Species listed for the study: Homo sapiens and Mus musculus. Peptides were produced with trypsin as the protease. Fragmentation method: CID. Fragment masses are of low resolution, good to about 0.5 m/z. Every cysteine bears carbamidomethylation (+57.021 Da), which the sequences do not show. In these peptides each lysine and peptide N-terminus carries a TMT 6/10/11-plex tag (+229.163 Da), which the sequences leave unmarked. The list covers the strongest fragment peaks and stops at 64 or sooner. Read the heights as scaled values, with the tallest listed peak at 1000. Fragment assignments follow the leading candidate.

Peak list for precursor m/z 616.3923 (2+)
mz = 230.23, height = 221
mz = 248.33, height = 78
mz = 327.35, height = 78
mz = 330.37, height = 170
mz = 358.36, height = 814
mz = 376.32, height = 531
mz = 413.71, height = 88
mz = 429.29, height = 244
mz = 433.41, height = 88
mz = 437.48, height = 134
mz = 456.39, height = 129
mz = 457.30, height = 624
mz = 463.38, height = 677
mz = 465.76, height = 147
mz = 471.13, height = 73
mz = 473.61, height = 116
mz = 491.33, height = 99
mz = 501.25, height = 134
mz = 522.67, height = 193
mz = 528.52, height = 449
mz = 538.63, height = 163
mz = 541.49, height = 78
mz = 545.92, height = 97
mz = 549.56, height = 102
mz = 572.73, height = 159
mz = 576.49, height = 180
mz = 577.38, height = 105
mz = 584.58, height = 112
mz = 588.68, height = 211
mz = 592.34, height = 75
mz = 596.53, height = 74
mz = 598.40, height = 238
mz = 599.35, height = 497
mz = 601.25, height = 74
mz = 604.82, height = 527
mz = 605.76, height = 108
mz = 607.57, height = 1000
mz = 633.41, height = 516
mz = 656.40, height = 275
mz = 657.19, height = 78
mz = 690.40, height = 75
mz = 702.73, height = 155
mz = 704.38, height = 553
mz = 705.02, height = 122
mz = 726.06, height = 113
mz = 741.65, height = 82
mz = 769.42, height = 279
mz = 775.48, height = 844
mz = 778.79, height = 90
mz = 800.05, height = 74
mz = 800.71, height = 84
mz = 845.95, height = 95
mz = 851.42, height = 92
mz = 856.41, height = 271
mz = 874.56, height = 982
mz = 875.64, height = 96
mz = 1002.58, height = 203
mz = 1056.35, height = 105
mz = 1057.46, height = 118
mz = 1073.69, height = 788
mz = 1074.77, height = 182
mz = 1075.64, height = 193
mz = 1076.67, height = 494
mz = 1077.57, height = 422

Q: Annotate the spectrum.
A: 376.32 y1 +K | 463.38 y2 +S | 576.49 y3 +I | 633.41 y4 +G | 704.38 y5 +A | 775.48 y6 +A | 874.56 y7 +V | 457.30 b2 +QV | 528.52 b3 +A | 599.35 b4 +A | 656.40 b5 +G | 769.42 b6 +I | 856.41 b7 +S | 330.37 a1 | 429.29 a2 | 358.36 b1 or y1-H2O | 607.57 precursor-H2O^2+ | 875.64 y7 13C

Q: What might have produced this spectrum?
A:
  QVAAGISK (firm, 99%)

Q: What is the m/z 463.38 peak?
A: The annotation at m/z 463.38 is y2, which stands for the last 2 residues (SK), charge 1+.

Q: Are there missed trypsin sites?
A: No missed cleavages.